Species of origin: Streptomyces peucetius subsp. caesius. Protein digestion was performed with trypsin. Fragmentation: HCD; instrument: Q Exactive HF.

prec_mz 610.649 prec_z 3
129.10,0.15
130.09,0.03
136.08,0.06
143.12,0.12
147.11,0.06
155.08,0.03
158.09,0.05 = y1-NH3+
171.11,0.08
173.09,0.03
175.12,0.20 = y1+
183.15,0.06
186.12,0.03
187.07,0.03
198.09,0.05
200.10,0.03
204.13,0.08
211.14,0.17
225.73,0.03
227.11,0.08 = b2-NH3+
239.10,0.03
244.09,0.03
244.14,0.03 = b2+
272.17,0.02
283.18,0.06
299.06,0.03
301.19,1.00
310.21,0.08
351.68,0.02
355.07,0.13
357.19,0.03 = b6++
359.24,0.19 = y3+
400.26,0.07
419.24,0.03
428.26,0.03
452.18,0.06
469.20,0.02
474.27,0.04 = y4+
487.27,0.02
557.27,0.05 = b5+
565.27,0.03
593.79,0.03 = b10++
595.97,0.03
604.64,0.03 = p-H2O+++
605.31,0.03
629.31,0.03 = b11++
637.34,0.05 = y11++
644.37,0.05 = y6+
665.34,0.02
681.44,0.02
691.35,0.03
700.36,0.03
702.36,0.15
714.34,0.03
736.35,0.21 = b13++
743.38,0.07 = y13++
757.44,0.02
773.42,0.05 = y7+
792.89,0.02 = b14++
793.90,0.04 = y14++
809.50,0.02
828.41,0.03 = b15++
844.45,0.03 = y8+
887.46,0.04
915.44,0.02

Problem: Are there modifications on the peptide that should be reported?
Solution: Yes - carbamidomethylation on C8.

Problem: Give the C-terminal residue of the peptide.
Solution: The residue is arginine (R).

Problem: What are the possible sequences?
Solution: {"SRTPDRLC(+57.02)AEAVDLAR": 0.99}